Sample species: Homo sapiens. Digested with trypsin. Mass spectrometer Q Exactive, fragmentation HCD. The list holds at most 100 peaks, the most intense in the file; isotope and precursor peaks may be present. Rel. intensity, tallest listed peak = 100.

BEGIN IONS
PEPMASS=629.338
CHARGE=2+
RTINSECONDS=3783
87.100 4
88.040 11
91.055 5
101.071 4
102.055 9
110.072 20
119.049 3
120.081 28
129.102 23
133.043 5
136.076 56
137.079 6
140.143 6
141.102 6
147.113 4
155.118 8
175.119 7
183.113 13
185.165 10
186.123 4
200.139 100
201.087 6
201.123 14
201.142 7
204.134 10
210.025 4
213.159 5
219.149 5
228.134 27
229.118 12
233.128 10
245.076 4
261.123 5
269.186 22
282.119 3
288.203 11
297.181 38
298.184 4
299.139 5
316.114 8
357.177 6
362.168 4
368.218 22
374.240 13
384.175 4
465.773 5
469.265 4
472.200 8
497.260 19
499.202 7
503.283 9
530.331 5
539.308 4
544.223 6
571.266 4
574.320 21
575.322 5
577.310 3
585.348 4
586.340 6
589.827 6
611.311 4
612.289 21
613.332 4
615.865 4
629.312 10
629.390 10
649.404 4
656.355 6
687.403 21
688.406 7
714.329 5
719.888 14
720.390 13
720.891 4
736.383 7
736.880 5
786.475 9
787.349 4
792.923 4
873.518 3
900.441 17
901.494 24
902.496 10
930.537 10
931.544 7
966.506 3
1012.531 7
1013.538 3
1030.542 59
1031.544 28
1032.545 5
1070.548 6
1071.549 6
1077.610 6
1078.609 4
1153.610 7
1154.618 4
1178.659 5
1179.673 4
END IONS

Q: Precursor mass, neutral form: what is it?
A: Result 1256.661 Da; calc: (m/z − 1.00728) × 2.

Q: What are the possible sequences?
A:
1. NIEDVIAQ[Deamidated]GIGK (confidence 99%)

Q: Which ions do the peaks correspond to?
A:
m/z 88.040: D immonium
m/z 102.055: E immonium
m/z 129.102: y1-18
m/z 147.113: y1
m/z 186.123: y2-18
m/z 200.139: a2
m/z 201.142: a2 13C
m/z 204.134: y2
m/z 228.134: b2
m/z 357.177: b3
m/z 374.240: y4
m/z 472.200: b4
m/z 503.283: y5
m/z 571.266: b5
m/z 574.320: y6
m/z 575.322: y6 13C
m/z 687.403: y7
m/z 688.406: y7 13C
m/z 786.475: y8
m/z 901.494: y9
m/z 902.496: y9 13C
m/z 1012.531: y10-18
m/z 1013.538: y10-18 13C
m/z 1030.542: y10
m/z 1031.544: y10 13C
m/z 1032.545: y10 13C2

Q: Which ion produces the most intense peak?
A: You are looking at a2 at m/z 200.139, which corresponds to the first 2 residues (NI), charge 1+, minus CO.

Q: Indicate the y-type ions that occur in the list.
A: y1, y2, y4, y5, y6, y7, y8, y9 and y10.